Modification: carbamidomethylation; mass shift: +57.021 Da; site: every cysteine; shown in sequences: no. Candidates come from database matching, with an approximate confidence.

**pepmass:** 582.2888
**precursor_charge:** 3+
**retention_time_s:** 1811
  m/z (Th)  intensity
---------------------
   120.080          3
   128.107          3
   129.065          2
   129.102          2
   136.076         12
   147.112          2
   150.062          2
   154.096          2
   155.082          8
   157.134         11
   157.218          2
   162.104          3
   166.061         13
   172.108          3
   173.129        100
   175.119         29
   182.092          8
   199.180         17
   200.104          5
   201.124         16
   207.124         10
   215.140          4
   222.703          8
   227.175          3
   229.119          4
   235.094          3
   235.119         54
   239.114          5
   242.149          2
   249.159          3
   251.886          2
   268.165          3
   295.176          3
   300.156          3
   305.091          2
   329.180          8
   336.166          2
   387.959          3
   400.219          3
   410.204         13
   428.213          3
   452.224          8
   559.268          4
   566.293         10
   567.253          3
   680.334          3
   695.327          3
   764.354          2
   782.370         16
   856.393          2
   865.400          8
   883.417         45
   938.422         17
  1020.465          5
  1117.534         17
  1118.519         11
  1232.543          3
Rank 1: SLQAIDPHTSEYIDR (confident)
PTMs: none; Calculated mass: 1743.8428 Da; Error: +1.0 ppm; Share of listed intensity explained: 69%; Backbone bonds with an ion: 11 of 14; Protein's organism: Sordaria macrospora; Neutral mass: 1743.845 Da; Residues whose order the peaks leave open: S1-L2, Y12-D14
Ions assigned: 173.129 a2, 235.119 int. PH, 883.417 y7, 175.119 y1, 1117.534 y9, 782.370 y6, 201.124 b2, 136.076 Y immonium, 207.124 int. PH-CO, 566.293 y4, 865.400 y7-H2O, 329.180 b3, 1020.465 y8, 200.104 int. QA, 239.114 int. HT, 559.268 y9++, 229.119 int. ID, 300.156 int. AID, 400.219 b4, 428.213 int. QAID, 1232.543 y10, 172.108 int. QA-CO, 695.327 y5, 336.166 int. PHT, 764.354 y6-H2O, 242.149 int. LQ

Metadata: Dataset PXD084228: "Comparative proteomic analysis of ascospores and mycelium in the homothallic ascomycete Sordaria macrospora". The biological material was derived from Sordaria macrospora. The sample: genotype: wild type; medium: SWG medium. Proteolysis: trypsin. Instrument used: Q Exactive HF. Fragmentation used: HCD.